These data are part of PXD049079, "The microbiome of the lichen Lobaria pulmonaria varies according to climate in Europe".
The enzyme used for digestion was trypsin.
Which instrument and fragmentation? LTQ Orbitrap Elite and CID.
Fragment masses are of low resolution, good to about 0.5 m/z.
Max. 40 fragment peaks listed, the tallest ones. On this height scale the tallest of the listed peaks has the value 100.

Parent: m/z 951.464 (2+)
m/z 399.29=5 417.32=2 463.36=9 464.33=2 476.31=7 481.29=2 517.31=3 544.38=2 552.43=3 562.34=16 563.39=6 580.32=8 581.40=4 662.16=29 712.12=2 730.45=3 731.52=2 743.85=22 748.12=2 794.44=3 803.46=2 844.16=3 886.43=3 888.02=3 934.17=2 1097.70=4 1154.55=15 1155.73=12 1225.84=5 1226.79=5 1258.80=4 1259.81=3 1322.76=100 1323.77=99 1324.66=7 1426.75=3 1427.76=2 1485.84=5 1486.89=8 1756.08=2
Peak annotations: 476.31 = y4; 1154.55 = y10; 1225.84 = y11 +A; 1322.76 = y12 +P; 662.16 = y12++; 1485.84 = y13 +Y; 743.85 = y13++; 1155.73 = y10 iso1; 1323.77 = y12 iso1
Candidate peptides: {"TDPTYPAGFM(ox)DVISIEK with an M+2 precursor": 0.90}
Explained intensity: 70%
Backbone bonds with an ion: 5 of 16
Stretches of unproven order: T1-T4, G8-I13, S14-K17